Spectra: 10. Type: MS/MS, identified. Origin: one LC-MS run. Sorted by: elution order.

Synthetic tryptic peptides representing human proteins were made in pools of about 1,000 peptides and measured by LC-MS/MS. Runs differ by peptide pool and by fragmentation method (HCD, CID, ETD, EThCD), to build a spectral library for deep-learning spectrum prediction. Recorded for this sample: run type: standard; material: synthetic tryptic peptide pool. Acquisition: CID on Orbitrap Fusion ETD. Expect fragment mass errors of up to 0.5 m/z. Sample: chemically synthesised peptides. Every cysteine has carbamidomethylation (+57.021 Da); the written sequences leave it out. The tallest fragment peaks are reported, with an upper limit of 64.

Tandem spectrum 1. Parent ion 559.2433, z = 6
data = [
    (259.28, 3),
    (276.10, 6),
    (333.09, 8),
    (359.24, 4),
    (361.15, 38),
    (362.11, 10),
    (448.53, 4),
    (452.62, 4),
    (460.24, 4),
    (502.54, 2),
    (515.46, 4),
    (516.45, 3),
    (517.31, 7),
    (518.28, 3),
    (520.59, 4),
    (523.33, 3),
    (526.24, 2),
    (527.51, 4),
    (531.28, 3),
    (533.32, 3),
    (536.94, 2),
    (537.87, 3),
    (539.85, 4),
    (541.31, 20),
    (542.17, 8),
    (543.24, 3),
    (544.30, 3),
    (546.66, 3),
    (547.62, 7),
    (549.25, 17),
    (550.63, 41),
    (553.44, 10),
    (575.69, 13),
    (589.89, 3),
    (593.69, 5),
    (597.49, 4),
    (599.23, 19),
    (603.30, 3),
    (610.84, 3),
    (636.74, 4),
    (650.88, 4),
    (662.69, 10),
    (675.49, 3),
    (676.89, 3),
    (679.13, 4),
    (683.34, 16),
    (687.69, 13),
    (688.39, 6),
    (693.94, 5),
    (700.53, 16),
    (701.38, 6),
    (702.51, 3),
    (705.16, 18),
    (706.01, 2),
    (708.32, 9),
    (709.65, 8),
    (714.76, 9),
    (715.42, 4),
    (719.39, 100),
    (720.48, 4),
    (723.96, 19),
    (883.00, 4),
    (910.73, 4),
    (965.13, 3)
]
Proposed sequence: HSQHQPPHLHFEEQGCEGDHEETSGVGER - 0.90
Theoretical neutral mass: 3349.4191 Da
Fragment ions: 550.63 -> y10^2, 361.15 -> y3, 705.16 -> y7, 362.11 -> y3+i, 517.31 -> y5, 460.24 -> y4, 715.42 -> b6, 518.28 -> y5+i, 706.01 -> y7+i

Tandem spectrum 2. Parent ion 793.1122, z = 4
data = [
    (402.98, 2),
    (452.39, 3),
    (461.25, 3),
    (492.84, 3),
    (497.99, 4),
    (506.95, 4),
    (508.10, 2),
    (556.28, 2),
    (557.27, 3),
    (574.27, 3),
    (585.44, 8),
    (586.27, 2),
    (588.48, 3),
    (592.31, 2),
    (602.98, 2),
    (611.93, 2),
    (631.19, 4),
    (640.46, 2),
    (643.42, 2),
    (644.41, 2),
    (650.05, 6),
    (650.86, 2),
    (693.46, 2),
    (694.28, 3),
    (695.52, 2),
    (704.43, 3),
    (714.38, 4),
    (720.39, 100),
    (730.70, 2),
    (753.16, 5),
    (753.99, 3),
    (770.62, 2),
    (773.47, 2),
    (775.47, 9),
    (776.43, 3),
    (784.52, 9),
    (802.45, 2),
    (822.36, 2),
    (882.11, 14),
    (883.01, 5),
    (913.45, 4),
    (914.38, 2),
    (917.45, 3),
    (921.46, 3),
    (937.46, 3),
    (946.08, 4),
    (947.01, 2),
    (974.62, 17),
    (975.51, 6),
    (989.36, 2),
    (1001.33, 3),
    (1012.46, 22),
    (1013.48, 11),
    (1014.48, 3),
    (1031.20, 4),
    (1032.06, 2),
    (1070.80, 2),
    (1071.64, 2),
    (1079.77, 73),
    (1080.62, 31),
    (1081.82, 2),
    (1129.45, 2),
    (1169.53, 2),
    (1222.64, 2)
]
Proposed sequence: GHILSGTSCVPLGQCGCTDPAGSYHPVGER - 0.99
Theoretical neutral mass: 3168.4175 Da
Fragment ions: 720.39 -> y20^3, 1079.77 -> y20^2, 1012.46 -> b10, 974.62 -> y18^2, 882.11 -> y16^2, 1013.48 -> b10+i, 775.47 -> b15-18^2, 784.52 -> b15^2, 585.44 -> y11^2, 1031.20 -> y19^2, 946.08 -> y17^2, 913.45 -> b9, 694.28 -> y6, 557.27 -> y5, 1169.53 -> y11, 914.38 -> b9+i, 1222.64 -> b12

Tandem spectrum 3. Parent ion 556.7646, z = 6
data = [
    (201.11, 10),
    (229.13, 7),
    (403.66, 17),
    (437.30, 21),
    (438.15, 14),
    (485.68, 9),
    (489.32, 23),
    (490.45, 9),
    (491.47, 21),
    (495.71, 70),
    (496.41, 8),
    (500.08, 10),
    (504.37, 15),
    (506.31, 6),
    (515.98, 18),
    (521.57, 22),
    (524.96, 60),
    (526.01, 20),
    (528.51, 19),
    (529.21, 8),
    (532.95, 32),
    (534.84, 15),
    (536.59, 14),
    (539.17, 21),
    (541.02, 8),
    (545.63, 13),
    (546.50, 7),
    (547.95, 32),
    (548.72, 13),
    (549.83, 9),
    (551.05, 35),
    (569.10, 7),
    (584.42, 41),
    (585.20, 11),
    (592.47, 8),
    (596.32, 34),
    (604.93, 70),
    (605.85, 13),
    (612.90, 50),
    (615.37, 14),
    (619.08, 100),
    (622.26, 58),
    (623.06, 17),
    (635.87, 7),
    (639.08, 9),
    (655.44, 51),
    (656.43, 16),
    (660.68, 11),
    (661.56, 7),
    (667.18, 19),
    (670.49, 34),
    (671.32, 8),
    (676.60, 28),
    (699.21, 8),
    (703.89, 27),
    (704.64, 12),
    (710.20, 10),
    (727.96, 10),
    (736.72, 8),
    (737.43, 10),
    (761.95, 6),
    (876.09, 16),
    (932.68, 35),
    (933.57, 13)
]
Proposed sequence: DILHLAEHDGTHPEQGLYTCAAEHDLHQK - 0.90
Theoretical neutral mass: 3334.5425 Da
Fragment ions: 604.93 -> y10^2, 622.26 -> b17^3, 655.44 -> y11^2, 584.42 -> b16^3, 932.68 -> b17^2, 670.49 -> b12^2, 676.60 -> b18^3, 489.32 -> y8^2, 876.09 -> b16^2, 201.11 -> a2, 592.47 -> b5, 229.13 -> b2

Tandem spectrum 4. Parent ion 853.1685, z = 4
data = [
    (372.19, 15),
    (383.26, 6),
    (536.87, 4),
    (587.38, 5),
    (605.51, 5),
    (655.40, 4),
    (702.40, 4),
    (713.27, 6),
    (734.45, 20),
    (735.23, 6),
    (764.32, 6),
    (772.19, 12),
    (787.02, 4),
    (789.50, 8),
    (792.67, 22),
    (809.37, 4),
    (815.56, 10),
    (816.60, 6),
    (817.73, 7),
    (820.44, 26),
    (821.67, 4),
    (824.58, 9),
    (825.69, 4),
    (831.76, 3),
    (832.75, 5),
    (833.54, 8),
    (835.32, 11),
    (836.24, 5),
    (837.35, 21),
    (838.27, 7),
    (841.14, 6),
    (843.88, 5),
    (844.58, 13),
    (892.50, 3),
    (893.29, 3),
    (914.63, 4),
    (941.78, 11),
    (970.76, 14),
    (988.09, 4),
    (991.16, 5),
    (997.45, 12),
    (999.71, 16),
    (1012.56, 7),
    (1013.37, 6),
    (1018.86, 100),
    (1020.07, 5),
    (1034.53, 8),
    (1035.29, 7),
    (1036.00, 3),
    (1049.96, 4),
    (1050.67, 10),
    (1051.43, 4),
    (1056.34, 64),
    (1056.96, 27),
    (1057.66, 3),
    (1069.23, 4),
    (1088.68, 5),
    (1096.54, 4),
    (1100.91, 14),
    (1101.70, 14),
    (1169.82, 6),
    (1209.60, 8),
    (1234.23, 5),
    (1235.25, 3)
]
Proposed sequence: DQLGSSFHSHLPEM(+15.99)HIFQTEEKIDNQVVK - 0.99
Theoretical neutral mass: 3408.6409 Da
Fragment ions: 1018.86 -> y26^3, 1056.34 -> y27^3, 734.45 -> y18^3, 999.71 -> y25^3, 1100.91 -> y18^2, 970.76 -> y24^3, 772.19 -> y19^3, 941.78 -> y23^3 or b24^3, 815.56 -> y7, 789.50 -> y13^2, 1209.60 -> b11, 816.60 -> y7+i, 587.38 -> y5, 1234.23 -> b21^2, 1096.54 -> b10, 702.40 -> y6, 988.09 -> y16^2, 914.63 -> y15^2

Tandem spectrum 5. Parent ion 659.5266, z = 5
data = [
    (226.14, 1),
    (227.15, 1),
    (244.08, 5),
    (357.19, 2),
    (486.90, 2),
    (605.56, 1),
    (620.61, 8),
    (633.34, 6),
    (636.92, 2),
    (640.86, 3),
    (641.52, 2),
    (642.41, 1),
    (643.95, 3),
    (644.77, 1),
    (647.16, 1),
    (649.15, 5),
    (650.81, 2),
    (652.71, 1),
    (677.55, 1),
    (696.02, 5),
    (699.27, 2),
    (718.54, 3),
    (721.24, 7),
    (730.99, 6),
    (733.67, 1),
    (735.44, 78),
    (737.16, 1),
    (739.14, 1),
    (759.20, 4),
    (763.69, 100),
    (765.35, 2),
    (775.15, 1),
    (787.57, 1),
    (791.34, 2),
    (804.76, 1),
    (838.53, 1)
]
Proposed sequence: DQLGSSFHSHLPELHMFQTEGKIGNQVEK - 0.90
Theoretical neutral mass: 3292.5935 Da
Fragment ions: 735.44 -> b7, 620.61 -> y16^3, 244.08 -> b2, 696.02 -> y18^3

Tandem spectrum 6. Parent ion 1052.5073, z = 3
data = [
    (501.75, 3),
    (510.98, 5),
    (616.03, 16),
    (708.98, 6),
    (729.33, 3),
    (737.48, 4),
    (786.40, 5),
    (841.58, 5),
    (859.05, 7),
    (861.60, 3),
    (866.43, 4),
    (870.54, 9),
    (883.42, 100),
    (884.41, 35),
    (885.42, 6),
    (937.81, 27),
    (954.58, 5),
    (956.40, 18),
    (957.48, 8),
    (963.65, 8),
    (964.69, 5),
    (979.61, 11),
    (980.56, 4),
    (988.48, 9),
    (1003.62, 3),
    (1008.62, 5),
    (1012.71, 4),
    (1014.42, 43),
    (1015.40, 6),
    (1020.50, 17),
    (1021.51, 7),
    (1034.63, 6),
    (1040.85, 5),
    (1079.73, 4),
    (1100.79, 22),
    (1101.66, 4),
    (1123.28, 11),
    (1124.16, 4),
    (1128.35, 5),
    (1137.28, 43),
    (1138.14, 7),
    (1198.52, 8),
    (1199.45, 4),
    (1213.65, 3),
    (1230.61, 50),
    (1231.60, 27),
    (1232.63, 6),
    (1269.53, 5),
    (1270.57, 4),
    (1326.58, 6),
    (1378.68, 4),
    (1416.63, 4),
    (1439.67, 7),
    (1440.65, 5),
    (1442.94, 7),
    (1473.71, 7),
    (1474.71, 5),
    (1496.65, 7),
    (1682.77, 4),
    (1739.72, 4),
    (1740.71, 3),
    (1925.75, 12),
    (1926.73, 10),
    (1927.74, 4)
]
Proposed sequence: DTEGPRQGDLEAGLGWGWPLHPGSNQGAPR - 0.99
Theoretical neutral mass: 3154.4969 Da
Fragment ions: 883.42 -> y9, 1230.61 -> y12, 1014.42 -> y29^3, 1137.28 -> b21^2, 884.41 -> y9+i, 1231.60 -> y12+i, 937.81 -> y27^3, 1100.79 -> y21^2, 956.40 -> b9, 1020.50 -> y10, 616.03 -> y12^2, 1925.75 -> b18, 979.61 -> y19^2, 1926.73 -> b18+i, 988.48 -> b29-18^3, 870.54 -> b17^2, 1198.52 -> b11, 957.48 -> b9+i, 963.65 -> b18^2, 1473.71 -> y14, 859.05 -> y16^2, 1439.67 -> b14, 1021.51 -> y10+i, 1496.65 -> b15, 1326.58 -> b13, 708.98 -> y13^2, 786.40 -> y8, 1269.53 -> b12, 954.58 -> b18-18^2, 1440.65 -> b14+i, 1474.71 -> y14+i, 1199.45 -> b11+i, 1682.77 -> b16, 1739.72 -> b17, 866.43 -> y9-17, 1378.68 -> b26^2, 1270.57 -> b12+i, 1416.63 -> y13, 737.48 -> y14^2, 1213.65 -> y12-17, 1740.71 -> b17+i, 729.33 -> y7

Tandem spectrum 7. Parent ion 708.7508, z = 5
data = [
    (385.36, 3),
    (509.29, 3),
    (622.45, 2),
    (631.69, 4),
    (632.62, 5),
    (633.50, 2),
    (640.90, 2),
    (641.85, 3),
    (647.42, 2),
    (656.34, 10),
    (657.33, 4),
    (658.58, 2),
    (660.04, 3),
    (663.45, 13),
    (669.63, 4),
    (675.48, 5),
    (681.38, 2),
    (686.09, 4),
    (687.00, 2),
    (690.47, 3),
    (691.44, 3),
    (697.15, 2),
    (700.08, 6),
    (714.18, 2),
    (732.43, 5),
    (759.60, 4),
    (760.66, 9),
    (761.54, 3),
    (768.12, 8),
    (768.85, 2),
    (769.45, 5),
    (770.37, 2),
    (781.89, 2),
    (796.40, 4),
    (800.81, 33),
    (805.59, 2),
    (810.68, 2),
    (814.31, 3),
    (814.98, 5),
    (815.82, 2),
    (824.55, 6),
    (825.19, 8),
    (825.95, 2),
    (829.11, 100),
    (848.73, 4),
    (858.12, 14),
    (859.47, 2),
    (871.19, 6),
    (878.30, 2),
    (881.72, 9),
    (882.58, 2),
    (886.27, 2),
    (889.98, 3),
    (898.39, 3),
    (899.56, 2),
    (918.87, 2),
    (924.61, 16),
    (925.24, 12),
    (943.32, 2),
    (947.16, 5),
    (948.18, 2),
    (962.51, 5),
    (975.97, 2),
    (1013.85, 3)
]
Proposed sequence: DILCLVEHNGIHPEQHIYICEAELFQHPK - 0.99
Theoretical neutral mass: 3538.7126 Da
Fragment ions: 924.61 -> b23^3, 858.12 -> b21^3, 663.45 -> b17-18^3, 656.34 -> y5, 881.72 -> b22^3, 769.45 -> y6, 657.33 -> y5+i, 898.39 -> y7, 509.29 -> y4, 899.56 -> y7+i, 770.37 -> y6+i

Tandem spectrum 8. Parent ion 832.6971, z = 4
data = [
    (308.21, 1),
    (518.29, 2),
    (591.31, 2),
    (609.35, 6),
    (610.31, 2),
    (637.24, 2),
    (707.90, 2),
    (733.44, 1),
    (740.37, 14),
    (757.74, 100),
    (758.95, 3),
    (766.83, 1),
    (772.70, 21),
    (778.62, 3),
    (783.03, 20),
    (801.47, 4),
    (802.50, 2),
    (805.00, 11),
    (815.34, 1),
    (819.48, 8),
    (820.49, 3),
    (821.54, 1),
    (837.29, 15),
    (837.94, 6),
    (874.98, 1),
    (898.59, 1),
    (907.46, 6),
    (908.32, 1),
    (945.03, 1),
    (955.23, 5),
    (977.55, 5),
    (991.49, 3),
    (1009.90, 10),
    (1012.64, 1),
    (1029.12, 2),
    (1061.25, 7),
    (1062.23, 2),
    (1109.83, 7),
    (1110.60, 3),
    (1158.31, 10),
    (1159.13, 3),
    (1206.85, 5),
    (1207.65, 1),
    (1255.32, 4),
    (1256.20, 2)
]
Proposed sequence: AETPPLPIPPPPPDIQPLERYWAAHQQLR - 0.90
Theoretical neutral mass: 3326.7564 Da
Fragment ions: 757.74 -> b15-18^2, 772.70 -> y19^3, 837.29 -> y21^3, 740.37 -> y18^3, 805.00 -> y20^3, 1009.90 -> y26^3, 1158.31 -> y19^2, 819.48 -> b8, 1109.83 -> y18^2, 1061.25 -> y17^2, 907.46 -> y23^3, 609.35 -> b6, 977.55 -> y25^3, 1206.85 -> y20^2, 955.23 -> y15^2, 801.47 -> b8-18, 1255.32 -> y21^2, 820.49 -> b8+i, 591.31 -> b6-18, 802.50 -> b8-18+i, 610.31 -> b6+i

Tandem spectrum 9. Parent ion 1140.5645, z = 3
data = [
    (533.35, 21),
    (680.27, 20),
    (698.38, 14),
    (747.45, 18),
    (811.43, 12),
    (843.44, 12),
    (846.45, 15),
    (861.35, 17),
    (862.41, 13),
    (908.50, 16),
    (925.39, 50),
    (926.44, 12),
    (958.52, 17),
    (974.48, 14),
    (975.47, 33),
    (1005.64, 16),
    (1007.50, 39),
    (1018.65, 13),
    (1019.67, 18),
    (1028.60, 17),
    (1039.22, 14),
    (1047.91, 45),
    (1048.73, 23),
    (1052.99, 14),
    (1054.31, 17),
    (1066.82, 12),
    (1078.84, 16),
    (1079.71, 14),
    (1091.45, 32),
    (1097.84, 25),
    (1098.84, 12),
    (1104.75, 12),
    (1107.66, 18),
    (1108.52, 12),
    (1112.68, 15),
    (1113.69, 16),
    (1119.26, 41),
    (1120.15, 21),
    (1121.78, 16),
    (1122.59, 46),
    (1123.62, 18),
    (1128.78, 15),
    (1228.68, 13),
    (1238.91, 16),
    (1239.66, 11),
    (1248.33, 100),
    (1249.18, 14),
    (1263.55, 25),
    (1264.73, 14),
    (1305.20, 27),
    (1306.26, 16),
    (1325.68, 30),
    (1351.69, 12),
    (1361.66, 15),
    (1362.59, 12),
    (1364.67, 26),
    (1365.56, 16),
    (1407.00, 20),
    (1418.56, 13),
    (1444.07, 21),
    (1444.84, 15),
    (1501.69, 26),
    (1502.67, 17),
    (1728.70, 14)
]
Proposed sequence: M(+15.99)GEHNLLNPGFVGPLVNIHTGDTFYFPNFR - 0.99
Theoretical neutral mass: 3418.6557 Da
Fragment ions: 1248.33 -> y22^2, 925.39 -> b8, 1047.91 -> y18^2, 1091.45 -> y8, 1325.68 -> b12, 1305.20 -> y23^2, 1364.67 -> y11, 1501.69 -> y12, 1263.55 -> y10, 1097.84 -> y19^2, 1444.07 -> b26^2, 533.35 -> y4, 680.27 -> y5 or b6-18, 1019.67 -> y17^2 or b19-18^2, 1107.66 -> b21^2, 1502.67 -> y12+i, 1028.60 -> b19^2, 1365.56 -> y11+i, 1361.66 -> y24^2 or b25-18^2, 846.45 -> b16^2, 698.38 -> b6, 1728.70 -> y14, 1264.73 -> y10+i, 1418.56 -> y25^2, 843.44 -> y6, 811.43 -> b7, 926.44 -> b8+i

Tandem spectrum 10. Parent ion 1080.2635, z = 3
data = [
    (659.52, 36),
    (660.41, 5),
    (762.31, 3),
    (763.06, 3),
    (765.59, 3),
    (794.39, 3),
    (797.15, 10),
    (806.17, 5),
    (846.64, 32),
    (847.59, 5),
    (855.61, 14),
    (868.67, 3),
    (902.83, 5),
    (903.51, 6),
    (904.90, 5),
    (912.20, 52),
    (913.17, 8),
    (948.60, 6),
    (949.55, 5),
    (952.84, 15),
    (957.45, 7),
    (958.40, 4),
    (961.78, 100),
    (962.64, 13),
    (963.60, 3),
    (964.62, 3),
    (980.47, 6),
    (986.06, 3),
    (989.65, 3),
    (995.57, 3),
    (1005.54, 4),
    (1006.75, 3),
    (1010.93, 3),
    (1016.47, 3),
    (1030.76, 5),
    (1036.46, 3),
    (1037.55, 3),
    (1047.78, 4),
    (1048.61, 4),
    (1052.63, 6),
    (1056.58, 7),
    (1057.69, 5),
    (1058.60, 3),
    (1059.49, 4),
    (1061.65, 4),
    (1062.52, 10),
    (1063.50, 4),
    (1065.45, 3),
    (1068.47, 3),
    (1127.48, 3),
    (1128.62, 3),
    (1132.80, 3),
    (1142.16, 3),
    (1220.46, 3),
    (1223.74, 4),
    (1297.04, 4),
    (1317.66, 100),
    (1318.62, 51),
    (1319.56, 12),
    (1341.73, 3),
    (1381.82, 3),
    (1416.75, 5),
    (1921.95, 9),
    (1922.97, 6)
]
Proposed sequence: LLIALLESNQQKDGSVLVPPALQSYLGTDR - 0.90
Theoretical neutral mass: 3237.7609 Da
Fragment ions: 961.78 -> b18^2, 1317.66 -> y12, 912.20 -> b17^2, 1318.62 -> y12+i, 659.52 -> y12^2, 846.64 -> b16-18^2, 952.84 -> b18-18^2, 855.61 -> b16^2, 797.15 -> b15-18^2, 1921.95 -> b18, 1922.97 -> b18+i, 1052.63 -> y9, 1416.75 -> y13, 1223.74 -> b11, 794.39 -> y7-17, 765.59 -> y14^2